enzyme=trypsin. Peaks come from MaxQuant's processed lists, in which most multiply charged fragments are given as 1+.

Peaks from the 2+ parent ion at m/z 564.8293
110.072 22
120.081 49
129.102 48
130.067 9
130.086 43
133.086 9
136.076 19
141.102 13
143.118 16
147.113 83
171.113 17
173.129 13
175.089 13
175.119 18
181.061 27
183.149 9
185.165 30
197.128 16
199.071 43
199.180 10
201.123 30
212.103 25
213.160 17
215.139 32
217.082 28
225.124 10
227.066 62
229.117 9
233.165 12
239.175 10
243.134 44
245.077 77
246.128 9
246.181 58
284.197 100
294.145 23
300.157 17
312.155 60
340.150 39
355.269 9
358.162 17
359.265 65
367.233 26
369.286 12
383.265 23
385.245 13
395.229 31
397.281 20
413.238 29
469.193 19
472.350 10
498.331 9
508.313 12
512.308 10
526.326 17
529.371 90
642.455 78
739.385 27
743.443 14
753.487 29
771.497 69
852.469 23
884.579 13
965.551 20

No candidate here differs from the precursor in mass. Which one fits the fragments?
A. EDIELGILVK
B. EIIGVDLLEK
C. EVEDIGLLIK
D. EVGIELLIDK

(A)
How many b and y ions does each candidate match? 10 for A, 4 for B, 4 for C and 2 for D.

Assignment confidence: 0.99
Assigned peaks: 147.113 is y1, 246.181 is y2, 359.265 is y3, 472.350 is y4, 529.371 is y5, 642.455 is y6, 771.497 is y7, 884.579 is y8, 245.077 is b2, 358.162 is b3, 129.102 is y1-H2O, 130.086 is y1-NH3, 753.487 is y7-H2O, 227.066 is b2-H2O, 340.150 is b3-H2O, 469.193 is b4-H2O, 217.082 is a2, 143.118 is LG-CO internal, 171.113 is LG internal, 185.165 is LV-CO internal, 201.123 is DI-CO internal, 213.160 is LV internal, 215.139 is IE-CO internal, 225.124 is IE-H2O internal, 229.117 is DI internal, 243.134 is IE internal, 284.197 is LGI internal, 300.157 is ELG internal, 383.265 is GILV internal, 397.281 is LGIL internal, 413.238 is IELG internal